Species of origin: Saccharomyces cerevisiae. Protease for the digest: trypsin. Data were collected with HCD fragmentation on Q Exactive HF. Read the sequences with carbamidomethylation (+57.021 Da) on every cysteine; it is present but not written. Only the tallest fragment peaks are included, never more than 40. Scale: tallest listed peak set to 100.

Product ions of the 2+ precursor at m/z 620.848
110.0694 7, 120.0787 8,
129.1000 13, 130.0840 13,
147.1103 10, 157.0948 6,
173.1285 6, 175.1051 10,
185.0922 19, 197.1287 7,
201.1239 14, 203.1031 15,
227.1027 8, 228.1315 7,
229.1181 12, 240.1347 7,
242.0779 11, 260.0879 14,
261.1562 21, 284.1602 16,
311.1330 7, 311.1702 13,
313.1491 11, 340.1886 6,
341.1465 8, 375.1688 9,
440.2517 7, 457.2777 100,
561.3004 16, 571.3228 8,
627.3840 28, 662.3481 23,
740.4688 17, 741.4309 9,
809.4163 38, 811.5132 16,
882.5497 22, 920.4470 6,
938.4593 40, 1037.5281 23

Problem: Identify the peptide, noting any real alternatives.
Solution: GDSVAAIGIPVNK (almost certain)

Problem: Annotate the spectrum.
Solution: y_1-NH3 at 130.0840 | int PV at 197.1287 | b_3-H2O at 242.0779 | b_3 at 260.0879 | y_2 at 261.1562 | int PVN at 311.1702 | b_4-H2O at 341.1465 | y_4-NH3 at 440.2517 | y_4 at 457.2777 | y_6 at 627.3840 | y_7 at 740.4688 | y_8 at 811.5132 | y_9 at 882.5497

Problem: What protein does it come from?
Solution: Cytochrome b-c1 complex subunit 2, mitochondrial (QCR2, P07257), residues 235 to 247.

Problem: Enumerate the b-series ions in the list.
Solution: b3.

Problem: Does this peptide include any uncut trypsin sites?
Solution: No, none.